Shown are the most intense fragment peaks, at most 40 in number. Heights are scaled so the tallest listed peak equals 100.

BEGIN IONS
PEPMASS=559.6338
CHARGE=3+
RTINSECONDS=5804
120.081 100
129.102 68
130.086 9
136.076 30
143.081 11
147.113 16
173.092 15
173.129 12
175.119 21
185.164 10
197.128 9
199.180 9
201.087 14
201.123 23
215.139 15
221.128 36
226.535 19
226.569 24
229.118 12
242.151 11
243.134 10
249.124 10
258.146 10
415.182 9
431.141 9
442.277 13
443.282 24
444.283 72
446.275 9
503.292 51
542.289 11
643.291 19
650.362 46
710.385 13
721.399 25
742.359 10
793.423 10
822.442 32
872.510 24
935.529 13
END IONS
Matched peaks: y1 (175.119); y4 (446.275); y5 (503.292); y6 (650.362); y7 (721.399); y8 (822.442); y9 (935.529); b2 (229.118); b4 (415.182); b6 (643.291); b7 (742.359); a2 (201.123); internal TA (173.092); internal IT-H2O (197.128); internal AE (201.087); internal IT (215.139); internal GTV (258.146); internal DDAE (431.141); immonium F (120.081)
Suggested sequence: LDDAEVVITAFGTVAR, probability 99%
PTMs: none
Calculated monoisotopic mass: 1675.8781 Da
Precursor mass error: +0.9 ppm
Explained intensity: 50%
Cleavages seen: 10 of 15
Protein: 2-oxoacid:ferredoxin oxidoreductase, alpha subunit (Ferpe_0349, H9UAE7)
Precursor neutral mass: 1675.880 Da
Residues whose order the peaks leave open: L1-D2, D3-A4, E5-V6, T13-A15

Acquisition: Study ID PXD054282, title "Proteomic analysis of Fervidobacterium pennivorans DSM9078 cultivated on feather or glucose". Species: Fervidobacterium pennivorans DSM 9078. Enzyme: trypsin. Analysis was carried out on Orbitrap Exploris 480.